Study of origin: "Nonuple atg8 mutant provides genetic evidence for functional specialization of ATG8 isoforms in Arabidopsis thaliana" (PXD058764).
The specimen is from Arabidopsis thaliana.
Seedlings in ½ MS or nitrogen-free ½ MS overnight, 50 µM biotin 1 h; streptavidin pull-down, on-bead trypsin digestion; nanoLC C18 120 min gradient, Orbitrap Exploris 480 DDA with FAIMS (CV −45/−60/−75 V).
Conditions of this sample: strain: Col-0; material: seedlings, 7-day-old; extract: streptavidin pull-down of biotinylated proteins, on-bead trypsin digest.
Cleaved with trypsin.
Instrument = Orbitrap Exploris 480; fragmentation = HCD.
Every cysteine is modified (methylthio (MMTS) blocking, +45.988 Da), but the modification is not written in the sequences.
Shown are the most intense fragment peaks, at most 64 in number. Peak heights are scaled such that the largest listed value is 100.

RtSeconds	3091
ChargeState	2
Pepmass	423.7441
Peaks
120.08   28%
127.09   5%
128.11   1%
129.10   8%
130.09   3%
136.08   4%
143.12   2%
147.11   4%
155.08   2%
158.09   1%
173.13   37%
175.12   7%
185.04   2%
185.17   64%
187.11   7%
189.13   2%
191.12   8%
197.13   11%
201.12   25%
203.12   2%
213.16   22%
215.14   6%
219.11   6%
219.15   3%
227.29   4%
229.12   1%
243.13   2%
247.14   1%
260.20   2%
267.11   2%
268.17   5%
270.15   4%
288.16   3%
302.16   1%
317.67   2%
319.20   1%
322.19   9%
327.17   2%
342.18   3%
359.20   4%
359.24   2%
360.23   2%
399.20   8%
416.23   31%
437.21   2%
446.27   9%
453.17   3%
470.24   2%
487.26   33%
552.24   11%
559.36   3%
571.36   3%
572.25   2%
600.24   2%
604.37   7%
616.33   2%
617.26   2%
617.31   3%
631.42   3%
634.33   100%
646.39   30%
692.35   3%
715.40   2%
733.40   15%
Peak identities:
120.08,imm(F)
127.09,int. GP-CO
155.08,int. GP
158.09,y1-NH3+
175.12,y1+
185.17,a2+
191.12,int. FA-CO
213.16,b2+
219.11,int. FA
219.15,int. VF-CO
247.14,int. VF
317.67,y6++
342.18,y3-NH3+
359.20,y3+
360.23,b3+
399.20,y4-NH3+
416.23,y4+
470.24,y5-NH3+
487.26,y5+
617.31,y6-NH3+
634.33,y6+
733.40,y7+
Best candidate: LVFAGPSR 0.99
Molecular formula: C39H63N11O10
Explained intensity: 60%
Backbone bonds with an ion: 6 of 7
Precursor neutral mass: 845.474 Da